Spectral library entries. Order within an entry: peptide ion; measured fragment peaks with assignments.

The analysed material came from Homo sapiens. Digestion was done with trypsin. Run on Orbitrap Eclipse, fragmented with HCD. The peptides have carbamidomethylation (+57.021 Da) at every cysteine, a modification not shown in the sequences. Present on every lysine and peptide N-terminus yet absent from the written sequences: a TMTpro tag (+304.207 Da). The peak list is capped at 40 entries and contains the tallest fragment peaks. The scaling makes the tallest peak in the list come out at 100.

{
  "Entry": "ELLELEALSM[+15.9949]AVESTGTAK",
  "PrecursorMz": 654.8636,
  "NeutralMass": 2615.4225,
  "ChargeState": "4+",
  "data": [[120.080, 32], [143.117, 9], [148.834, 7], [177.102, 14], [205.096, 19], [230.169, 10], [235.074, 12, "int SM[+15.9949]"], [243.133, 20, "int LE"], [262.118, 82], [273.159, 12], [281.112, 25], [305.214, 10, "tag ion"], [306.111, 16, "int SM[+15.9949]A"], [330.180, 7], [347.207, 23], [364.164, 8], [375.201, 9], [395.237, 9], [434.256, 21, "b1"], [451.319, 83, "y1"], [451.779, 15], [494.275, 8], [516.300, 10], [516.801, 13], [522.356, 36, "y2"], [547.340, 42, "b2"], [551.818, 7], [552.319, 9], [591.377, 22], [623.403, 9, "y3"], [660.424, 40, "b3"], [662.417, 13, "y4-H2O"], [680.425, 18, "y4"], [789.465, 100, "b4"], [850.492, 9, "y6-H2O"], [868.503, 7, "y6"], [902.548, 15, "b5"], [980.537, 8], [1031.590, 12, "b6"], [1102.626, 13, "b7"]]
}
Reliability: very strong, 99%

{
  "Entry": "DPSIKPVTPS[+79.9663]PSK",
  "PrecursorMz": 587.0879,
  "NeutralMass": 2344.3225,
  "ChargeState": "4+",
  "data": [[167.081, 43], [169.133, 16, "int PV-CO"], [181.614, 7], [195.076, 9], [197.128, 10, "int PV"], [230.170, 12], [265.058, 19, "int PS[+79.9663]"], [298.175, 11, "int PSI"], [305.214, 32, "tag ion"], [318.205, 18, "y3^2"], [352.716, 24, "y4-H3PO4^2"], [357.708, 25], [366.714, 20], [388.287, 35], [401.242, 16, "y5-H3PO4^2"], [420.241, 73, "b1"], [450.231, 19, "y5^2"], [451.319, 35, "y1"], [461.304, 9], [538.351, 62, "y2"], [561.362, 13], [575.359, 100, "b5^2"], [604.325, 30, "b3"], [635.404, 39, "y3"], [659.421, 11], [659.923, 13], [673.419, 21, "b7^2"], [673.920, 27, "b7^2 M+1"], [689.413, 7, "a4"], [702.438, 9], [704.425, 9, "y4-H3PO4"], [710.447, 8], [715.438, 6], [717.409, 12, "b4"], [723.943, 15, "b8^2"], [724.444, 24, "b8^2 M+1"], [730.476, 21, "int PSIK"], [732.419, 86], [801.477, 12, "y5-H3PO4"], [994.590, 7]]
}
Reliability: very strong, 99%